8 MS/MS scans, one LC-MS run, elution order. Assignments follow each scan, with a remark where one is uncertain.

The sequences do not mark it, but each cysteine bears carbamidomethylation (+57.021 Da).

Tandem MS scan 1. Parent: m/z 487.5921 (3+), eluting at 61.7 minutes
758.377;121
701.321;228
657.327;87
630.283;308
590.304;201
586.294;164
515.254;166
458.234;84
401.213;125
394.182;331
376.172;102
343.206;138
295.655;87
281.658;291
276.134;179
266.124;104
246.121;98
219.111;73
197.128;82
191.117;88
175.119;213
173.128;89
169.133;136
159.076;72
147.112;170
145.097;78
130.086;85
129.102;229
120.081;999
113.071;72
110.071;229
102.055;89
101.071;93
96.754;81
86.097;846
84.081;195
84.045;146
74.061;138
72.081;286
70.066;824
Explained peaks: 70.07 [immonium P], 72.08 [immonium V], 74.06 [immonium T], 84.05 [immonium E-H2O], 86.10 [immonium L/I], 101.07 [immonium Q], 102.06 [immonium E], 110.07 [immonium H], 169.13 [PV-CO internal], 175.12 [y1], 197.13 [PV internal], 246.12 [b4²⁺], 266.12 [b2], 295.66 [b5²⁺], 376.17 [b3-H2O], 394.18 [b3], 401.21 [y3], 515.25 [y4], 586.29 [y5], 590.30 [b5], 657.33 [y6], 758.38 [y7]
Peptide: HQQPVITAANPER
P(correct): 99%
Monoisotopic mass: 1459.7532 Da
Matched intensity: 57%
Backbone bonds with an ion: 10 of 12
Source protein: Mitotic checkpoint protein BUB3 (TRIADDRAFT_53336, B3RNY4)

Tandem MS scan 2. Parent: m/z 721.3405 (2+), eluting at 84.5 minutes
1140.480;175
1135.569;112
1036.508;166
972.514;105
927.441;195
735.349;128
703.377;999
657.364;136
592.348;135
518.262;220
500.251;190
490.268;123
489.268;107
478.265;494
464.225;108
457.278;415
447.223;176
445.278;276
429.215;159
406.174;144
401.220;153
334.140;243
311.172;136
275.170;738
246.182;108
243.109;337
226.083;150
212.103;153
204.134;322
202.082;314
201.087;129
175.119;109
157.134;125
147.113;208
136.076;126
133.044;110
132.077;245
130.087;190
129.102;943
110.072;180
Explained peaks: 136.08 [immonium Y], 175.12 [y1], 226.08 [b2-NH3], 243.11 [b2], 406.17 [b3], 735.35 [y6], 972.51 [y9-CH4SO], 1036.51 [y9], 1135.57 [y10-CH4SO]
Peptide: NQYTTVEVNM(ox)AR
P(correct): 90%
Monoisotopic mass: 1440.6667 Da
Matched intensity: 14%
Backbone bonds with an ion: 4 of 11
Source protein: Prefoldin subunit 3 (TRIADDRAFT_25500, B3RXM5)

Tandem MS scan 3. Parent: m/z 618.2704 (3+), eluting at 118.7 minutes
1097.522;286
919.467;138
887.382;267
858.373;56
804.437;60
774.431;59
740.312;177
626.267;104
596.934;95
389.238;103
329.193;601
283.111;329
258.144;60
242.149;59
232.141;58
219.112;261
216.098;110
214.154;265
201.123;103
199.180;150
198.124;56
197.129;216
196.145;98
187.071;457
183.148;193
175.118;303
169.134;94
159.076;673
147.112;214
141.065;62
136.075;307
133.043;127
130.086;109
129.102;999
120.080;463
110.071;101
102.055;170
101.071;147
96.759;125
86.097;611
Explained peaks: 86.10 [immonium L/I], 101.07 [immonium Q], 120.08 [immonium F], 133.04 [immonium C(cam)], 136.08 [immonium Y], 175.12 [y1], 283.11 [a2], 596.93 [precursor-CH4SO³⁺], 626.27 [y4], 740.31 [y5], 887.38 [y6], 1097.52 [y8]
Peptide: M(ox)YDDSKPIFNCYQR
P(correct): 90%
Monoisotopic mass: 1851.7920 Da
Matched intensity: 36%
Backbone bonds with an ion: 5 of 13
Source protein: Glutathione S-transferase 3, mitochondrial (TRIADDRAFT_56988, B3RX45)

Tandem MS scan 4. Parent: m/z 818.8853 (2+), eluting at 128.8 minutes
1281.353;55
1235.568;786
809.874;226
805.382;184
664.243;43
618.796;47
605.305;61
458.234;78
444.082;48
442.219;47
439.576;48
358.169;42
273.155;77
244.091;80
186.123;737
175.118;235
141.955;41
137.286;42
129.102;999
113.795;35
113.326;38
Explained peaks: 175.12 [y1], 273.16 [SGK internal], 458.23 [y4], 605.31 [y5], 805.38 [y7], 809.87 [precursor-H2O²⁺], 1235.57 [y11]
Peptide: ESGKPFADAEFPADR
P(correct): 90%
Monoisotopic mass: 1635.7529 Da
Matched intensity: 42%
Backbone bonds with an ion: 5 of 14
Source protein: Calpain catalytic domain-containing protein (TRIADDRAFT_36865, B3RIE5)

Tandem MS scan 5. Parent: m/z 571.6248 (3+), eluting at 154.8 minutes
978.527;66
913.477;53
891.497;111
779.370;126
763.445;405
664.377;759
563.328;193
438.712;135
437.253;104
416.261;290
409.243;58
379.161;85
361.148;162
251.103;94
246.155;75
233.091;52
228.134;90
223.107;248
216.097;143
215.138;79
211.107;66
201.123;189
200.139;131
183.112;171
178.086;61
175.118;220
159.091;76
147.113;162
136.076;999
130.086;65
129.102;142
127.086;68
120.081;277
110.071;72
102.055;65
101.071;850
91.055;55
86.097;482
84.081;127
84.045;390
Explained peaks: 84.05 [immonium Q-NH3], 86.10 [immonium L/I], 101.07 [immonium Q], 127.09 [a2], 136.08 [immonium Y], 175.12 [y1], 438.71 [y8²⁺], 779.37 [y7]
Peptide: GPPAQVISSPPADYTGR
P(correct): 60%
Other candidates: another sequence or form - 40%
Probably co-isolated: YSQVTFGLAR/2 at m/z 571.30, with 246.16 [y2], 251.10 [b2], 379.16 [b3], 416.26 [y4], 563.33 [y5], 664.38 [y6], 763.45 [y7]

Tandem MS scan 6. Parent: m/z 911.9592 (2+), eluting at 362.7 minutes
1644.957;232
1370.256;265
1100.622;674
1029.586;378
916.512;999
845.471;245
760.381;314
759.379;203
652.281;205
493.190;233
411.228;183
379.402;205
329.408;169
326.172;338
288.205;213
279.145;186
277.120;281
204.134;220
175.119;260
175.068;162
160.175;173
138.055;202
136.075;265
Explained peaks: 204.13 [y2], 277.12 [b2], 493.19 [b4], 845.47 [y9], 916.51 [y10], 1029.59 [y11], 1100.62 [y12]
Peptide: FEDTTEALAAATAVVEGK
P(correct): 90%
Monoisotopic mass: 1821.8996 Da
Matched intensity: 46%
Backbone bonds with an ion: 7 of 17
Source protein: Nucleolar protein 58 (TRIADDRAFT_30778, B3S885)

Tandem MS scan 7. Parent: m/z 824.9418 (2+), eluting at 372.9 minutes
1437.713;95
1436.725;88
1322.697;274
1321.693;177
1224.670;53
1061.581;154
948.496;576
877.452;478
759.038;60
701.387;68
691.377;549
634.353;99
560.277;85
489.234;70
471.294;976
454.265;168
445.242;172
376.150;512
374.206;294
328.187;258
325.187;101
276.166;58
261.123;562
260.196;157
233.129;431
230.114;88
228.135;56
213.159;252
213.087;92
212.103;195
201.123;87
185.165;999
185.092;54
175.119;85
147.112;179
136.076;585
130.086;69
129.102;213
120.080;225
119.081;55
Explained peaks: 129.10 [y1-H2O], 130.09 [y1-NH3], 136.08 [immonium Y], 147.11 [y1], 185.09 [DP-CO internal], 185.17 [a2], 212.10 [PN internal], 213.09 [DP internal], 213.16 [b2], 228.14 [NL internal], 233.13 [PY-CO internal], 260.20 [y2], 261.12 [PY internal], 325.19 [PNL internal], 328.19 [b3], 374.21 [PYI internal], 376.15 [DPY internal], 445.24 [PYIA internal], 454.27 [y4-NH3], 471.29 [y4], 489.23 [DPYI internal], 634.35 [y5], 691.38 [y6], 701.39 [b6], 877.45 [y7], 948.50 [y8], 1061.58 [y9], 1321.69 [y11], 1322.70 [y11 iso1], 1436.73 [y12]
Peptide: LVDPYIAWGYPNLK
P(correct): 99%
Monoisotopic mass: 1647.8661 Da
Matched intensity: 91%
Backbone bonds with an ion: 10 of 13
Source protein: Large ribosomal subunit protein uL30 (TRIADDRAFT_36785, B3SD15)

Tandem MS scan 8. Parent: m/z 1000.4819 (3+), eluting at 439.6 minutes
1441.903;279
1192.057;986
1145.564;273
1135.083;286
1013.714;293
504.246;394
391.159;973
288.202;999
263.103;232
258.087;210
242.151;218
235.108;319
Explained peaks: 235.11 [a2], 242.15 [QL internal], 263.10 [b2], 288.20 [y2], 391.16 [b3], 504.25 [b4], 1145.56 [y10], 1192.06 [y21²⁺]
Peptide: DFQLIGITEDYLSLMDDGGEIRDDLR
P(correct): 60%
Other candidates: another sequence or form - 40%

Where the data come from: The sample was sourced from Trichoplax sp. H2. Sample details: material: whole animals. Peptides were generated by digestion with trypsin. Fragmentation by HCD; spectra measured on Q Exactive.